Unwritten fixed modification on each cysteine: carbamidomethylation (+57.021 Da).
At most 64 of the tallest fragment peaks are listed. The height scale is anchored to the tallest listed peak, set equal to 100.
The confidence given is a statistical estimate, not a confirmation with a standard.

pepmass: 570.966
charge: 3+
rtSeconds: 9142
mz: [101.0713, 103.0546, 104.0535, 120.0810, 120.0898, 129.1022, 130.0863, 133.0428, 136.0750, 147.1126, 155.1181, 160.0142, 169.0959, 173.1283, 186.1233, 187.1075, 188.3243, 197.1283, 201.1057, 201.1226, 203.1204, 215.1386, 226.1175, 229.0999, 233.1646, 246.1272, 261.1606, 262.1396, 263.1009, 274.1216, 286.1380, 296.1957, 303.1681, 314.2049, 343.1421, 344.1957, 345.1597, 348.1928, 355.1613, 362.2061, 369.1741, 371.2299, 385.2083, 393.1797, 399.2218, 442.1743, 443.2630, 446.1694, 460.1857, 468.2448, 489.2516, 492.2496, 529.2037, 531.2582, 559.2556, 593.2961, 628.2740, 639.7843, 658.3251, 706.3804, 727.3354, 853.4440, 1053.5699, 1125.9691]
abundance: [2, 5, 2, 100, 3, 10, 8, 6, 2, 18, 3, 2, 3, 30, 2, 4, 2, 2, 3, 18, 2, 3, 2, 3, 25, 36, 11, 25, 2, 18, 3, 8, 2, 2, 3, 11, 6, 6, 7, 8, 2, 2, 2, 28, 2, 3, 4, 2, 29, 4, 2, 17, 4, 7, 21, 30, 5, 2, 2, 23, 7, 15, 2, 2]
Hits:
  CIADVVSLFITVMDK: firm, 99%
Modifications: only the fixed ones | Formula: C76H127N17O23S2 | Intensity explained: 87% | Backbone bonds with an ion: 12 of 14 | Observed mass: 1709.876 Da | Residues whose order the peaks leave open: C1-I2, S7-L8
Peaks accounted for:
120.0810	F immonium
246.1272	a2
593.2961	y5
173.1283	internal SL-CO
460.1857	b4
393.1797	y3
233.1646	internal LF-CO
262.1396	y2
706.3804	y6
559.2556	b5
201.1226	internal SL
147.1126	y1
274.1216	b2
492.2496	y4
853.4440	y7
261.1606	internal LF
344.1957	internal FIT-H2O
129.1022	y1-H2O
362.2061	internal FIT
130.0863	y1-NH3
296.1957	internal ITV-H2O
531.2582	a5
133.0428	a1
345.1597	b3
348.1928	internal SLF
187.1075	internal VS
442.1743	b4-H2O
215.1386	internal IT
286.1380	internal ADV
169.0959	internal VS-H2O
399.2218	internal IADV
197.1283	internal IT-H2O
385.2083	internal ADVV
1053.5699	y9
658.3251	b6
314.2049	internal ITV
104.0535	M immonium

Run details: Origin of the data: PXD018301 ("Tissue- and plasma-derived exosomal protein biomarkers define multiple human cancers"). The study's record names Homo sapiens and Mus musculus. The study profiles the proteome of exosomes and exomeres from cancer cell lines, tissue explants, plasma and other bodily fluids to find pan-exosome markers and cancer-specific exosomal protein biomarkers. Digestion of the proteins employed trypsin. Tandem mass spectra were obtained by HCD.